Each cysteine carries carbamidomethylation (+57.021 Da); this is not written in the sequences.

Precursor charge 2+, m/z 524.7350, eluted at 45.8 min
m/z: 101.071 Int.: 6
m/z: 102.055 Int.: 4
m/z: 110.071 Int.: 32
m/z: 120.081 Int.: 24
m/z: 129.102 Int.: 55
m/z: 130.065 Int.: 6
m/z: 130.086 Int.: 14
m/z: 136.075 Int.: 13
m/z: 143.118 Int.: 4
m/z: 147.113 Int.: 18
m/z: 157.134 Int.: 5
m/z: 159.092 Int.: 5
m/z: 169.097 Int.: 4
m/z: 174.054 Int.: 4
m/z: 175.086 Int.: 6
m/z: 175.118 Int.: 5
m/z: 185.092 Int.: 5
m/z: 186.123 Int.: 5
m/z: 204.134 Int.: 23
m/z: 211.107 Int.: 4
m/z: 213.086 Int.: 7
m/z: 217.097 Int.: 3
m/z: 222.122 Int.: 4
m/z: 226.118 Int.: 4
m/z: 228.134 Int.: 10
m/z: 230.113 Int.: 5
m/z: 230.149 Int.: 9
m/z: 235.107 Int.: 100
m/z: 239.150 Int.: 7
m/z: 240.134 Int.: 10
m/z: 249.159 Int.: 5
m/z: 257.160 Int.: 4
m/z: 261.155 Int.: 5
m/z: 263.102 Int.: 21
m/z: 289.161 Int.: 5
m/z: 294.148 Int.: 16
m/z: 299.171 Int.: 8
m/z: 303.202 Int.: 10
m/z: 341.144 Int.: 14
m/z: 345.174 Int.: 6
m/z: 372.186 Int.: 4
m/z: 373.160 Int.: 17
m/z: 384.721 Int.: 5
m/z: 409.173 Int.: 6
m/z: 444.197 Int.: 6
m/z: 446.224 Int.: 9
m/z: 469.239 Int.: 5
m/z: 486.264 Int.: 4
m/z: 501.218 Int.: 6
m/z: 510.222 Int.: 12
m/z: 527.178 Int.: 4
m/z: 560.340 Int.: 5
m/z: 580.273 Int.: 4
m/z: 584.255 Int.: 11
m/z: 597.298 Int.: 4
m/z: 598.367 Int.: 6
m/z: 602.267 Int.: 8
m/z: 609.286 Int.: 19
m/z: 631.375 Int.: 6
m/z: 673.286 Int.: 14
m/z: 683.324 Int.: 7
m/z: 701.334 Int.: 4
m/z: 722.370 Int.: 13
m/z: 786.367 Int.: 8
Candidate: DFLYTDM(ox)K (99%)
Modified residues: oxidation on M7
Theoretical neutral mass: 1047.4583 Da
Error: -2.7 ppm
Explained intensity: 53%
Backbone bonds with an ion: 6 of 7
Neutral mass: 1047.455 Da
Order not shown by the fragments: D1-F2
Fragment annotation:
235.107 a2
129.102 y1-18
120.081 immonium F
263.102 b2
609.286 y5-64
147.113 y1
294.148 y2
673.286 y5
130.086 y1-17
136.075 immonium Y
722.370 y6-64
510.222 y4
230.149 y2-64
446.224 y4-64
786.367 y6
345.174 y3-64
409.173 y3
527.178 internal-YTDM(ox)

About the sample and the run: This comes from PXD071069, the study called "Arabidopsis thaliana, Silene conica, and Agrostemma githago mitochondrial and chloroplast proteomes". Experimental condition: organism: Arabidopsis thaliana; strain: Col-0; material: purified chloroplasts from rosette leaves; time: about 9 weeks after sowing; medium: potting mix, short day (10 h light); extract: PreOmics iST lysis, S-trap tryptic digest. Digested with trypsin. Instrument and fragmentation method: Q Exactive HF, HCD.